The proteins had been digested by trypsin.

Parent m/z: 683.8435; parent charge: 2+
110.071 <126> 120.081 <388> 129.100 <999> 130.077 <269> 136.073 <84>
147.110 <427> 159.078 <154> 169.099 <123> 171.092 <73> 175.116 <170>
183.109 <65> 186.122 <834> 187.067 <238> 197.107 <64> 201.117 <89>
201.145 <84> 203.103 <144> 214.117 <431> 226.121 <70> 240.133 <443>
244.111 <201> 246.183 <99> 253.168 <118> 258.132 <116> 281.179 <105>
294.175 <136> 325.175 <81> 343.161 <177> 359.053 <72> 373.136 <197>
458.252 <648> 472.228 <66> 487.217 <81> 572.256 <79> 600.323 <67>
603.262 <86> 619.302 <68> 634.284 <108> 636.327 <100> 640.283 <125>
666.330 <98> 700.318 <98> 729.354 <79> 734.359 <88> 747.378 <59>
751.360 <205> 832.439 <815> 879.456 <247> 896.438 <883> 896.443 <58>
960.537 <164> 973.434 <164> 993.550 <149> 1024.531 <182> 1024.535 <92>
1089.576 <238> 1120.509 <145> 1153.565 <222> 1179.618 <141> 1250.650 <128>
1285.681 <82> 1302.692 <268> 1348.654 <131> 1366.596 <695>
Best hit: NVEKPVQM[Oxidation]MFK
Reliability: 0.50
Runners-up: NVEKPVQMM[Oxidation]FK - 0.45
Ion assignments (best match):
110.071 <126> [none] 120.081 <388> [imm(F)] 129.100 <999> [none] 130.077 <269> [none] 136.073 <84> [none]
147.110 <427> [y1] 159.078 <154> [none] 169.099 <123> [none] 171.092 <73> [none] 175.116 <170> [none]
183.109 <65> [none] 186.122 <834> [a2] 187.067 <238> [none] 197.107 <64> [none] 201.117 <89> [none]
201.145 <84> [none] 203.103 <144> [none] 214.117 <431> [b2] 226.121 <70> [none] 240.133 <443> [none]
244.111 <201> [none] 246.183 <99> [none] 253.168 <118> [none] 258.132 <116> [none] 281.179 <105> [none]
294.175 <136> [none] 325.175 <81> [none] 343.161 <177> [b3] 359.053 <72> [none] 373.136 <197> [none]
458.252 <648> [none] 472.228 <66> [none] 487.217 <81> [none] 572.256 <79> [y4] 600.323 <67> [none]
603.262 <86> [PVQM[Oxidation]M internal] 619.302 <68> [none] 634.284 <108> [none] 636.327 <100> [none] 640.283 <125> [none]
666.330 <98> [none] 700.318 <98> [y5] 729.354 <79> [none] 734.359 <88> [none] 747.378 <59> [none]
751.360 <205> [none] 832.439 <815> [y7-CH4SO] 879.456 <247> [none] 896.438 <883> [y7] 896.443 <58> [none]
960.537 <164> [y8-CH4SO] 973.434 <164> [none] 993.550 <149> [none] 1024.531 <182> [y8] 1024.535 <92> [none]
1089.576 <238> [y9-CH4SO] 1120.509 <145> [none] 1153.565 <222> [y9] 1179.618 <141> [none] 1250.650 <128> [none]
1285.681 <82> [none] 1302.692 <268> [none] 1348.654 <131> [none] 1366.596 <695> [none]